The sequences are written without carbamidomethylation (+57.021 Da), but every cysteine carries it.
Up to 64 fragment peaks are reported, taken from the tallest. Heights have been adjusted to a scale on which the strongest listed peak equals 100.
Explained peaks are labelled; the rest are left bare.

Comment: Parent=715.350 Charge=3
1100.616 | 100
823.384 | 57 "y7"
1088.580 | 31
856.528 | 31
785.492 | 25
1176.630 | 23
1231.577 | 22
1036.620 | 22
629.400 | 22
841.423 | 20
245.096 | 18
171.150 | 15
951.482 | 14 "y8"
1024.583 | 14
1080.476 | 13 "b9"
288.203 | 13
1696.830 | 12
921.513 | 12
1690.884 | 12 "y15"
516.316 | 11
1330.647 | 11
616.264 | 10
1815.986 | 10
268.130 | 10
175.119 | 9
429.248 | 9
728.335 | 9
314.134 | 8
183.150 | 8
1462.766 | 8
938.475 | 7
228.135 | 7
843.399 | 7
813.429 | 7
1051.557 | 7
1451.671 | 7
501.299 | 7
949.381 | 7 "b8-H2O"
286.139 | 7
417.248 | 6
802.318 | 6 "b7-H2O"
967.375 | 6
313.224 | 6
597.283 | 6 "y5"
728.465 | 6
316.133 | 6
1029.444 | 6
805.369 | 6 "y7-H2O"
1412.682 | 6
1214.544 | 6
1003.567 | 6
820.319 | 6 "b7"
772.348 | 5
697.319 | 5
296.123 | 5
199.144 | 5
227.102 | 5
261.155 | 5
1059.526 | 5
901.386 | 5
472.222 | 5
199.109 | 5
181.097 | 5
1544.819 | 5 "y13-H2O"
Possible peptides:
* (+27.99)-DYFGAHTFLIKPEYASEK, 25%
* DYFGAHT(+27.99)FLIKPEYASEK, 10%
Positional isomers that this scan does not fully resolve.
Neutral mass: 2143.028 Da

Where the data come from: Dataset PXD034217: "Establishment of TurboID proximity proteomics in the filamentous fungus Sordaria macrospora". Species: Sordaria macrospora. Sample details: material: mycelium; medium: Sordaria Westergaard's medium with 50 nM biotin and 40 mg/L arginine; time: 4 days growth; treatment: biotin boost 10 µM, 30 min; extract: biotin affinity purification (Strep-Tactin). The digesting enzyme was trypsin. Source instrument: Q Exactive HF. Fragment peaks have been charge-reduced to 1+ wherever their charge could be determined.